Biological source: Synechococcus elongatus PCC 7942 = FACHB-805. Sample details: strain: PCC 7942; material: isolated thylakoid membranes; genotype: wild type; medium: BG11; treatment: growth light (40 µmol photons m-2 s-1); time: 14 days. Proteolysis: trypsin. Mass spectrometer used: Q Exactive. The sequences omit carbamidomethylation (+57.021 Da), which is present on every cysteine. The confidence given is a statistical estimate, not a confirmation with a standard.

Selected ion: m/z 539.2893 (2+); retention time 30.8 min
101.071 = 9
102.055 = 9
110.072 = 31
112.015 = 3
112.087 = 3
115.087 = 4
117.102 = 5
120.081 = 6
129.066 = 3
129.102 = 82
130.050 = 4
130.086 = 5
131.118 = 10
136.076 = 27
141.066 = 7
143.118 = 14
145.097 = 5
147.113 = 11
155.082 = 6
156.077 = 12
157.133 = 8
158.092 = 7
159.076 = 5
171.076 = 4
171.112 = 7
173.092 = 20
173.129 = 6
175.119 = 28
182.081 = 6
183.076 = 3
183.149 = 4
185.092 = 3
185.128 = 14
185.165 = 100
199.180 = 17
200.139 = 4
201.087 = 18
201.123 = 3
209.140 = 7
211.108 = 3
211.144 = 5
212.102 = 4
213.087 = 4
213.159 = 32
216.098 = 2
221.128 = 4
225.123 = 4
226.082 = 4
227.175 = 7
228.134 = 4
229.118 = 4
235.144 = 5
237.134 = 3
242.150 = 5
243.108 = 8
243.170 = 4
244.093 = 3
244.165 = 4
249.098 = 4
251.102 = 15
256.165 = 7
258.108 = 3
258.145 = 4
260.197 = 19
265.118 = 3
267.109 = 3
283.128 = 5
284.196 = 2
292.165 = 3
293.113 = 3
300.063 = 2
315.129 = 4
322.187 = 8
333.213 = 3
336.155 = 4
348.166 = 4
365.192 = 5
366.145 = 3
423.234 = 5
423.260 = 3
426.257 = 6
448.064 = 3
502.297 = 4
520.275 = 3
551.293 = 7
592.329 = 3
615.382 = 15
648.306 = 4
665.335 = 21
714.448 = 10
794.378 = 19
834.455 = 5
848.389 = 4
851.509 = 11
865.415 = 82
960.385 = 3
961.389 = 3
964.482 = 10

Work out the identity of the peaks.
175.12 [y1], 322.19 [y2], 423.23 [y3], 551.29 [y4], 665.34 [y5], 794.38 [y6], 865.42 [y7], 964.48 [y8], 213.16 [b2], 284.20 [b3], 158.09 [y1-NH3], 648.31 [y5-NH3], 848.39 [y7-NH3], 185.17 [a2], 315.13 [AEN internal], 101.07 [immonium Q], 102.06 [immonium E], 112.09 [immonium R-NH3], 120.08 [immonium F]

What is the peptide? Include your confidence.
LVAENQTFR [secure]